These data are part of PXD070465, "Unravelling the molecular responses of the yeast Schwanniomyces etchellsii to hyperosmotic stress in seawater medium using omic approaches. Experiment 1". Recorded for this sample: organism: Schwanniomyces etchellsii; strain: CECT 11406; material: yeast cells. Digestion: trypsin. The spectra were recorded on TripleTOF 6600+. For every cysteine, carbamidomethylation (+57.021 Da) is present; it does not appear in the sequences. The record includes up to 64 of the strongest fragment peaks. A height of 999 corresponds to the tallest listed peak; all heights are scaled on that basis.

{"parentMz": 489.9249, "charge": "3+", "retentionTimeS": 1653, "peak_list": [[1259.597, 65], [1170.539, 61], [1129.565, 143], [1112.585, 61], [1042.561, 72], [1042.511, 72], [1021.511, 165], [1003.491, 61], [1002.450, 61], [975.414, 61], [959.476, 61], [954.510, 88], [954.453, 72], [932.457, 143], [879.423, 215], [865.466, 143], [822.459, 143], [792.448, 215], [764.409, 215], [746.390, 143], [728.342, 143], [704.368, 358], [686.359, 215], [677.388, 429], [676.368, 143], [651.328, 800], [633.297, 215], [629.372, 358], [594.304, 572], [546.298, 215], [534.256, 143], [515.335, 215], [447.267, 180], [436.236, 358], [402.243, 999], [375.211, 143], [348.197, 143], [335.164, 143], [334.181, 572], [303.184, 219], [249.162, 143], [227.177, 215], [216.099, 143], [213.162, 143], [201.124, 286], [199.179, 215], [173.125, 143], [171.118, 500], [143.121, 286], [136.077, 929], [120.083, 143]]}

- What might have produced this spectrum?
  GLYLAADLGGTNFR
Chance of being right: 99%

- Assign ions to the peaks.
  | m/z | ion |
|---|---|
| 136.077 | Y immonium |
| 651.328 | y(6) |
| 334.181 | b(3) |
| 594.304 | y(5) |
| 171.118 | b(2) |
| 436.236 | y(3) |
| 704.368 | b(7) |
| 143.121 | a(2) |
| 879.423 | y(8) |
| 686.359 | b(7)-H2O |
| 764.409 | y(7) |
| 447.267 | b(4) |
| 1021.511 | y(10) |
| 120.083 | F immonium |
| 216.099 | TN internal |
| 348.197 | YLA internal |
| 676.368 | a(7) |
| 746.390 | y(7)-H2O |
| 932.457 | y(9)-H2O |
| 1129.565 | b(12)-NH3 |
| 1003.491 | y(10)-H2O |

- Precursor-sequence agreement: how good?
  Taking 489.9245 as the calculated m/z, the error equals +0.7 ppm.